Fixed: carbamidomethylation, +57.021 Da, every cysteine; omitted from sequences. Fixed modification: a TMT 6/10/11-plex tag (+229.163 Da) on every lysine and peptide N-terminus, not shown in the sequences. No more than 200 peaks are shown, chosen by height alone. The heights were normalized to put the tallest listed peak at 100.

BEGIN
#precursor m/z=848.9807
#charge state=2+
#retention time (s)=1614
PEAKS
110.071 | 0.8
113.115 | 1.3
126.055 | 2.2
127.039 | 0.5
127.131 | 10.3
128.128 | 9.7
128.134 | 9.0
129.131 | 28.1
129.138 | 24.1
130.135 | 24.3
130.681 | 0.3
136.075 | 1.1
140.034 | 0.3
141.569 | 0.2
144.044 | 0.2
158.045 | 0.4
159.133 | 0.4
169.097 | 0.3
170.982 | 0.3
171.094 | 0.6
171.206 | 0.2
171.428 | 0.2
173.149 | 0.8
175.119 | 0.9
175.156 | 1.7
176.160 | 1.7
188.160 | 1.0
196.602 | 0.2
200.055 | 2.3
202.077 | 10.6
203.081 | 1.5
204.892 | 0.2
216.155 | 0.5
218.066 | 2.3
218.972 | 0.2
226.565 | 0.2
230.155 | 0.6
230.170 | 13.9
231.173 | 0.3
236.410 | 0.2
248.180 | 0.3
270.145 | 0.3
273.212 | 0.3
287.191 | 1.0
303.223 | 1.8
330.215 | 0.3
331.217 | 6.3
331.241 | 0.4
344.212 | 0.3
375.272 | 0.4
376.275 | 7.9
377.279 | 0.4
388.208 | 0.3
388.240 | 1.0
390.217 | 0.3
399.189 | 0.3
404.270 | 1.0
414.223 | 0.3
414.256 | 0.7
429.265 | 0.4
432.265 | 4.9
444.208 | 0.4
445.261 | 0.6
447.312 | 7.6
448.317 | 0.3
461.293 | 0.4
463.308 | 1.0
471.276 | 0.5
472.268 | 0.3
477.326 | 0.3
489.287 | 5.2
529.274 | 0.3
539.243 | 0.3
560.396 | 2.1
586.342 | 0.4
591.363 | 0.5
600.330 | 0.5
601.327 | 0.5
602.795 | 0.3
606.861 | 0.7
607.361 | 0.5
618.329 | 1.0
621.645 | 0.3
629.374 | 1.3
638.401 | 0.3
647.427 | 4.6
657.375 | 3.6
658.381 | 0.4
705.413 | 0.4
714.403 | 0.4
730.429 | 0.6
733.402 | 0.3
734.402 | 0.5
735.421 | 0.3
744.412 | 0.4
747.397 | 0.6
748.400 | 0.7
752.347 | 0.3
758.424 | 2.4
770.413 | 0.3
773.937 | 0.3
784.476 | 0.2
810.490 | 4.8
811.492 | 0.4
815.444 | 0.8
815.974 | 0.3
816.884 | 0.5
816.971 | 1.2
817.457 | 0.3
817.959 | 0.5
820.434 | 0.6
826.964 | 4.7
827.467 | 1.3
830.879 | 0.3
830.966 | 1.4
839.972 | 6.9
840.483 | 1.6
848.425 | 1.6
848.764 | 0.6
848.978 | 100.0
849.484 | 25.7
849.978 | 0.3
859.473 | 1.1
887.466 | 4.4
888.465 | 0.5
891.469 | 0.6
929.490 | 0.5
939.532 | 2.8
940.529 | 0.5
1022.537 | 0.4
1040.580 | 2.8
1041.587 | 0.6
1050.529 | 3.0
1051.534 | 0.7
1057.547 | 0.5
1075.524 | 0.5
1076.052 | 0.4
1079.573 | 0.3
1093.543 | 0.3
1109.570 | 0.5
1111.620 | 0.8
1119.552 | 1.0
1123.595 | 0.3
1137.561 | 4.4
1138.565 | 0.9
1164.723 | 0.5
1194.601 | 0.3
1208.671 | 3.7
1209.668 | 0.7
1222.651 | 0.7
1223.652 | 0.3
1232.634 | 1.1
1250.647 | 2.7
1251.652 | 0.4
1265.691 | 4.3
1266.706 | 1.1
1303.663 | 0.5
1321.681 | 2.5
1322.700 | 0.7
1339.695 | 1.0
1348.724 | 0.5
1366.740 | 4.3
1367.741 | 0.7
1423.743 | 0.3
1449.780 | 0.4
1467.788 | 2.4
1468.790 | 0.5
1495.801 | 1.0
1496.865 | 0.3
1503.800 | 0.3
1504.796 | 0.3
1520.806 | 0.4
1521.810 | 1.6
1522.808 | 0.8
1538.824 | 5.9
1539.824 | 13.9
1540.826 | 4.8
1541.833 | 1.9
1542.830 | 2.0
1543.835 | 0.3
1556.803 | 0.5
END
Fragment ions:
127.131 tag reporter
128.128 tag reporter
128.134 tag reporter
129.131 tag reporter
129.138 tag reporter
130.135 tag reporter
136.075 imm. Y
169.097 int. PA
230.170 tag ion
231.173 tag ion isotope
270.145 int. PAT
303.223 a1
331.217 b1
376.275 y1
377.279 y1 isotope
399.189 int. PATE
404.270 a2
414.256 b2-H2O
432.265 b2
447.312 y2
448.317 y2 isotope
461.293 a3
471.276 b3-H2O
489.287 b3
560.396 y3
586.342 b4
647.427 y4
657.375 b5
658.381 b5 isotope
730.429 a6
758.424 b6
810.490 y5
811.492 y5 isotope
839.972 precursor-H2O++
848.978 precursor++
849.484 precursor++ isotope
859.473 a7
887.466 b7
888.465 b7 isotope
939.532 y6
940.529 y6 isotope
1022.537 a8
1040.580 y7
1041.587 y7 isotope
1050.529 b8
1051.534 b8 isotope
1109.570 a9
1111.620 y8
1119.552 b9-H2O
1137.561 b9
1138.565 b9 isotope
1208.671 y9
1209.668 y9 isotope
1222.651 a10
1223.652 a10 isotope
1232.634 b10-H2O
1250.647 b10
1251.652 b10 isotope
1265.691 y10
1303.663 b11-H2O
1321.681 b11
1348.724 y11-H2O
1366.740 y11
1367.741 y11 isotope
Likeliest peptide: TTGPATEYSIAK [confident, 99%]
Modifications: only the fixed ones
Precursor mass error: +1.1 ppm
Intensity explained: 76%
Bond coverage: 11 of 11
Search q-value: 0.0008
Protein: Large ribosomal subunit assembly factor BipA (typA, A0A411DHI4)
Neutral mass: 1695.947 Da

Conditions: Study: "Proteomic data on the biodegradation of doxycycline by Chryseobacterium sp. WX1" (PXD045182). The sample under study is from Chryseobacterium sp. P567. The protein sample was treated with trypsin for digestion. How were the spectra acquired? On Orbitrap Exploris 480, using HCD.